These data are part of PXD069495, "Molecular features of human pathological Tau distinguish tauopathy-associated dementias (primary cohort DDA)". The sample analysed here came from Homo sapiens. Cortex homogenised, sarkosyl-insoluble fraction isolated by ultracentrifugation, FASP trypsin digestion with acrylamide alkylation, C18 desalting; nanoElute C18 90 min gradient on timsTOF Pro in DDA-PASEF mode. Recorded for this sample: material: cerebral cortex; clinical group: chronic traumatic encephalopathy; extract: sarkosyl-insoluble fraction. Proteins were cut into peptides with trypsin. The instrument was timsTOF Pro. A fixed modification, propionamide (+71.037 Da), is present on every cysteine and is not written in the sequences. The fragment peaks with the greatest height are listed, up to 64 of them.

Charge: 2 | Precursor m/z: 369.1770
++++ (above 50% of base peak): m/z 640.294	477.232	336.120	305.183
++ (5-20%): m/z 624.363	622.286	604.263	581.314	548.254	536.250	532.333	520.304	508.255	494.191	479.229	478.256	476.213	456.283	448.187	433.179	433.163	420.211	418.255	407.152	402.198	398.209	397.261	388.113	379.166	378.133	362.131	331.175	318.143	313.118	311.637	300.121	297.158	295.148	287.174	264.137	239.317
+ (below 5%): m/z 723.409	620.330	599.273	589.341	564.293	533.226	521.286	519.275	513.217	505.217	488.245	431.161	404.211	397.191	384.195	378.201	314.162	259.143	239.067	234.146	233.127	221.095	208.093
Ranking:
1. PYGDASK [almost certain]
Molecular formula: C32H48N8O12
Monoisotopic mass: 736.3392 Da
Error: +0.4 ppm
Intensity explained: 55%
Observed mass: 736.339 Da
Assignments: 221.095 internal YG, 233.127 a(2), 234.146 y(2), 287.174 y(3)-18, 305.183 y(3), 318.143 b(3), 336.120 internal YGD, 402.198 y(4)-18, 420.211 y(4), 433.179 b(4), 477.232 y(5), 622.286 y(6)-18, 640.294 y(6)